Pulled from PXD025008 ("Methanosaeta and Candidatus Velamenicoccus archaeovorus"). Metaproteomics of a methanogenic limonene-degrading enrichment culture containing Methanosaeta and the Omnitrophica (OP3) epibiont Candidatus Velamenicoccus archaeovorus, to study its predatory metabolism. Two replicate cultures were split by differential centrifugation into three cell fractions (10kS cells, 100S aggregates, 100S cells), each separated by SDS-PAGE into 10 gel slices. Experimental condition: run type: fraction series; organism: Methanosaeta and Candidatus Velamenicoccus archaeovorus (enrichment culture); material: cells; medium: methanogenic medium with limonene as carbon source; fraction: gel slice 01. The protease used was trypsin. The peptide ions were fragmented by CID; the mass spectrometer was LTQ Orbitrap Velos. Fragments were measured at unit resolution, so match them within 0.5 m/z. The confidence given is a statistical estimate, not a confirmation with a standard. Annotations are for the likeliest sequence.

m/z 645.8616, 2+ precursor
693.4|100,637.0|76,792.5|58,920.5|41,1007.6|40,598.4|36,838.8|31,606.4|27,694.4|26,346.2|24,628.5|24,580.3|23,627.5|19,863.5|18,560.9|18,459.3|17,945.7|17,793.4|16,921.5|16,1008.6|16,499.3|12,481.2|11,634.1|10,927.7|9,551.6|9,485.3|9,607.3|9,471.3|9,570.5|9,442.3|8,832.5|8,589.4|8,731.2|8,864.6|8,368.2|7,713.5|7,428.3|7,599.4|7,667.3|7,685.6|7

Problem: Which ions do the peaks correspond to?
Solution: y3 +GNR at 346.2, y4 +L at 459.3, y5 +F at 606.4, y6 +S at 693.4, y7 +V at 792.5, y8 +A at 863.5, y9 +G at 920.5, y10 +S at 1007.6, y11(2+) +L at 560.9, b5 at 428.3, b6 +A at 499.3, b7 +V at 598.4, b8 +S at 685.6, b9 +F at 832.5, b10 +L at 945.7, y4-NH3 at 442.3, b6-H2O at 481.2, b8-H2O at 667.3, b7-H2O or y12-H2O(2+) at 580.3, y5-NH3 or y12(2+) at 589.4, parent-H2O(2+) at 637.0, b7 isotope at 599.4, y5 isotope at 607.3, y6 isotope at 694.4, y7 isotope at 793.4, y8 isotope at 864.6, y9 isotope at 921.5, y10 isotope at 1008.6

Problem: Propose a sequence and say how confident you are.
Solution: LGLSGAVSFLGNR
Estimated confidence: 0.99

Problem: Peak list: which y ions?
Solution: y3, y4, y5, y6, y7, y8, y9, y10 and y11.